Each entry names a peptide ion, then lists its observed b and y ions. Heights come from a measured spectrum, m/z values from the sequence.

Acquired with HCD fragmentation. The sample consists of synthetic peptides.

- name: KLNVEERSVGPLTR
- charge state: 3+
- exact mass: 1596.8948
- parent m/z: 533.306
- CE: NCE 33
175.1190|0.18 y1+,242.1863|0.06 b2+,243.6554|0.02 y4++,272.1661|0.01 y5++
276.1666|0.02 y2+,356.2292|0.02 b3+,435.2456|0.02 b7++,443.2669|0.10 y8++
486.3035|0.04 y4+,507.7882|0.29 y9++,528.2958|0.13 b9++,543.3250|0.11 y5+
556.8066|0.01 b10++,572.3094|0.15 y10++,584.3402|0.02 b5+,621.8437|0.17 y11++
642.3933|0.02 y6+,661.8750|0.02 b12++,678.8651|1.00 y12++,729.4254|0.04 y7+
735.4072|0.84 y13++
END

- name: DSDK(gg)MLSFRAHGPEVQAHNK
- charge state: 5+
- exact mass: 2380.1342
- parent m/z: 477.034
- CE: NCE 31
131.0815|0.02 y2++,147.1128|0.20 y1+,203.0663|0.21 b2+,261.1557|0.39 y2+
308.1629|0.11 y8+++,318.0932|0.03 b3+,327.1700|0.08 y9+++,348.6930|0.08 y6++
398.2146|0.18 y3+,413.2143|0.08 y7++,461.7407|0.27 y8++,469.2518|0.29 y4+
490.2514|0.30 y9++,497.5919|0.12 y13+++,526.6025|1.00 y14+++,558.7809|0.10 y10++
560.2311|0.16 b4+,564.2972|0.56 y15+++,594.2994|0.05 y11++,597.3104|0.26 y5+
607.9774|0.22 y16+++,672.3500|0.05 y12++,691.2715|0.14 b5+,696.3787|0.22 y6+
745.8842|0.05 y13++,789.4002|0.25 y14++,825.4213|0.13 y7+,845.9423|0.11 y15++
911.4625|0.06 y16++,922.4741|0.05 y8+,979.4955|0.07 y9+
END

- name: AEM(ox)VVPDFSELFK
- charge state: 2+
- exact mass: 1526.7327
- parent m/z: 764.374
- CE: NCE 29
147.1128|0.01 y1+,201.0870|0.04 b2+,294.1812|0.02 y2+,348.1224|0.35 b3+
407.2653|0.03 y3+,447.1908|0.33 b4+,491.7477|0.01 y8++,536.3079|0.02 y4+
546.2592|0.09 b5+,623.3399|0.02 y5+,770.4083|0.07 y6+,885.4352|0.02 y7+
982.4880|1.00 y8+,1081.5564|0.20 y9+,1180.6249|0.10 y10+,1327.6603|0.02 y11+
END

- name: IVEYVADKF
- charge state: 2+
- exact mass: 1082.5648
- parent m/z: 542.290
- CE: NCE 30
166.0863|0.07 y1+,213.1598|0.82 b2+,290.1605|0.01 y5++,294.1812|0.24 y2+
342.2024|0.24 b3+,371.6921|0.01 y6++,409.2082|0.19 y3+,480.2453|0.36 y4+
485.7477|0.02 y8++,505.2657|0.07 b4+,579.3137|0.25 y5+,604.3341|0.02 b5+
742.3770|0.34 y6+,871.4196|1.00 y7+,970.4880|0.25 y8+
END